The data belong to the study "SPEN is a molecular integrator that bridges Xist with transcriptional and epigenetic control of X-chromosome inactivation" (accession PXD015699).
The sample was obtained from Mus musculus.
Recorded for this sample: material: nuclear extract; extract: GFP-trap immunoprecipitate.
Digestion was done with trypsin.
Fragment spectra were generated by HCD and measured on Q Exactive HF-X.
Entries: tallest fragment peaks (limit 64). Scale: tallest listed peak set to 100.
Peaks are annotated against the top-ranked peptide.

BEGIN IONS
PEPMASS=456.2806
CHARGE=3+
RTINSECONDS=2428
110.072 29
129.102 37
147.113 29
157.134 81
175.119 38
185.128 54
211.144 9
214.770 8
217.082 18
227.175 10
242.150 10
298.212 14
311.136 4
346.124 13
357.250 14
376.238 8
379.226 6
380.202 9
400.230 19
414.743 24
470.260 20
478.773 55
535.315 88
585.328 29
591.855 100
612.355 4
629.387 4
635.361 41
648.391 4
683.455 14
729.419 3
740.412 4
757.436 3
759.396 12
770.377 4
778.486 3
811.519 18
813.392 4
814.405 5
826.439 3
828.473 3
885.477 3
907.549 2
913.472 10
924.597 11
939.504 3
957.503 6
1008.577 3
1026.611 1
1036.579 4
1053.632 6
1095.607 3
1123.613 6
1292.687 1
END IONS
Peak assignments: 157.134 [a2], 175.119 [y1], 185.128 [b2], 227.175 [int(LL)], 242.150 [int(LQ)], 298.212 [b3], 379.226 [y7++], 414.743 [y8++], 470.260 [y9-NH3++], 478.773 [y9++], 535.315 [y10++], 591.855 [y11++], 612.355 [y6-NH3], 629.387 [y6], 648.391 [y12++], 740.412 [y7-NH3], 757.436 [y7], 828.473 [y8], 939.504 [y9-NH3]
Leading candidate: ALLLQAQAGAVRR
Match probability: 99%
Molecular formula: C59H107N21O16
Matched intensity: 58%
Bond coverage: 8 of 12
Protein's organism: Mus musculus
Looks chimeric with: VSEELQARVPLK/3 at m/z 456.93, with 147.113 [y1], 357.250 [y3], 683.455 [y6], 811.519 [y7], 913.472 [b8], 924.597 [y8]